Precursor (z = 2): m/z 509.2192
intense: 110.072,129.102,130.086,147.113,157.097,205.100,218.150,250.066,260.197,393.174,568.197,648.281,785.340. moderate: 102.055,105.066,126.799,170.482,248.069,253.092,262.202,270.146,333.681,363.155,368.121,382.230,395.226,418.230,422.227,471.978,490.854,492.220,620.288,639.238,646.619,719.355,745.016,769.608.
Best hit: TMHDDAEAK
Conf.: secure
Could also be: none
Molecular formula: C40H64N12O17S
Monoisotopic mass: 1016.4233 Da
Matched intensity: 55%
Bonds covered: 5 of 8
Order not shown by the fragments: T1-M2, A6-E7
Annotation: 147.113 [y1] | 218.150 [y2] | 418.230 [y4] | 648.281 [y6] | 785.340 [y7] | 393.174 [y7²⁺] | 129.102 [y1-H2O] | 130.086 [y1-NH3] | 205.100 [a2] | 253.092 [internal HD] | 368.121 [internal HDD] | 102.055 [imm. E] | 110.072 [imm. H]

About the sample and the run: Proteins were proteolysed with trypsin. Instrument: Q Exactive; fragmentation: HCD.